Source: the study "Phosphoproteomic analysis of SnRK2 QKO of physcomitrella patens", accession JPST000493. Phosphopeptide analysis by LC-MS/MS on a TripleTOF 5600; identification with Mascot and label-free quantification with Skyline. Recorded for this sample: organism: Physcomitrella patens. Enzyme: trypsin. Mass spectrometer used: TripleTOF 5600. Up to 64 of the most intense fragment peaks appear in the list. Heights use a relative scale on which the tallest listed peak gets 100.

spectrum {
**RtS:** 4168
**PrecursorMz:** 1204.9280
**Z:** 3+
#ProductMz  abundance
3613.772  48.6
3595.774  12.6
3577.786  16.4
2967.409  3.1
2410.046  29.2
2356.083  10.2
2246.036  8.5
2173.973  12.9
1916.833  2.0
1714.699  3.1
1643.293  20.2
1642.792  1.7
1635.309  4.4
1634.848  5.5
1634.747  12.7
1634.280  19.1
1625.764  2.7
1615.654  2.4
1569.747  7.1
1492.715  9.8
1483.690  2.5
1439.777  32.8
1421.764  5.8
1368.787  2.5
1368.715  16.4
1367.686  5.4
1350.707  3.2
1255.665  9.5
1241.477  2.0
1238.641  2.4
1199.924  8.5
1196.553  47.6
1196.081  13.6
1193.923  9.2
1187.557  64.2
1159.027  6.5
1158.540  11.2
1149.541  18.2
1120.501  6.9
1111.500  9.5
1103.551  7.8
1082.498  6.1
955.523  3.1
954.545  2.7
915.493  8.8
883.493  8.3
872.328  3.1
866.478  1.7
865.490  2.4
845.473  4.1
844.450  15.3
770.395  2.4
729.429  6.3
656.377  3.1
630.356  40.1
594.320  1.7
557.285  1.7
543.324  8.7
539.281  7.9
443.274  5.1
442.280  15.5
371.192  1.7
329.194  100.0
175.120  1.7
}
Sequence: ELQSVVNLATEALAGTGM(ox)ELSDYTSTADVSTLPGR
Conf.: 99%
PTMs: oxidation on M18; Precursor error: +3.0 ppm; Matched intensity: 42%; Backbone bonds with an ion: 18 of 34; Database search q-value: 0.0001; Precursor neutral mass: 3611.762 Da
Peak identities: 175.120 y1, 329.194 y3, 371.192 b3, 442.280 y4, 539.281 b5-H2O, 543.324 y5, 557.285 b5, 630.356 y6, 729.429 y7, 770.395 b7, 844.450 y8, 865.490 b8-H2O, 866.478 b8-NH3, 883.493 b8, 915.493 y9, 1103.551 y11, 1238.641 b12-NH3, 1255.665 b12, 1350.707 b13-H2O, 1367.686 y13, 1368.715 b13, 1421.764 b14-H2O, 1439.777 b14, 1569.747 y15, 2173.973 y21